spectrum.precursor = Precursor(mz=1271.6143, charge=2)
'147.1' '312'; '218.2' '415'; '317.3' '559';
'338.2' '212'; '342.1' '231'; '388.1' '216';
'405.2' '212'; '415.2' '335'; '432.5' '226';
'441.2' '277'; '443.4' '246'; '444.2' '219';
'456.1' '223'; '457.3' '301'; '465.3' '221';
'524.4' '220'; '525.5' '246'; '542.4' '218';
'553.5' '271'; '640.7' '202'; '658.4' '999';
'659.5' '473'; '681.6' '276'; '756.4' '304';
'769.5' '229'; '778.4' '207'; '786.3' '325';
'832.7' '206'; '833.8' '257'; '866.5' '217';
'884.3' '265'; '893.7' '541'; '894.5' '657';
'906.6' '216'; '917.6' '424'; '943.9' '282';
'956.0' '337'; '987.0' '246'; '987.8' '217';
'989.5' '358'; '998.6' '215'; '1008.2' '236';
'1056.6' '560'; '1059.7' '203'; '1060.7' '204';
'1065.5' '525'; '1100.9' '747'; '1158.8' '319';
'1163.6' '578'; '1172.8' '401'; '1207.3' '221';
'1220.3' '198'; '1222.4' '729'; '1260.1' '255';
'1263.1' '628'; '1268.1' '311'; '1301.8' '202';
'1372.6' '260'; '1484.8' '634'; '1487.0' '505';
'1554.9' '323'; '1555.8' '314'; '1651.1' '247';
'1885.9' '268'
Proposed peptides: {"LNDAGVWHYWQIAAMQPEDVAK": "99%"}
Elemental formula: C116H168N30O33S | Theoretical neutral mass: 2541.2111 Da | Error: +1.2 ppm | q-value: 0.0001 | Neutral mass: 2541.214 Da | Residues the ladder does not order: L1-D3, G5-V6, W10-Q11, P17-E18
Peak assignments: {"147.1": "y1", "218.2": "y2", "317.3": "y3", "432.5": "y4", "443.4": "a5", "542.4": "a6", "553.5": "b6-17", "658.4": "y6", "659.5": "y6 isotope", "756.4": "b7", "769.5": "y7-17", "786.3": "y7", "893.7": "b8", "917.6": "y8", "987.0": "y16^2", "1056.6": "b9", "1059.7": "y10", "1065.5": "y18^2", "1100.9": "y19^2", "1172.8": "y11", "1263.1": "precursor-18^2", "1487.0": "y13", "1554.9": "b13", "1555.8": "b13 isotope"}

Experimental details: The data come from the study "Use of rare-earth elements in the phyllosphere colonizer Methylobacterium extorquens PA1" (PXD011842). Taxonomy: Methylorubrum extorquens PA1. Conditions of this sample: strain: PA1; material: bacterial cells. Peptides were generated by digestion with trypsin. How were the spectra acquired? On Orbitrap Fusion, using HCD. Fragment m/z values are accurate only to about 0.5.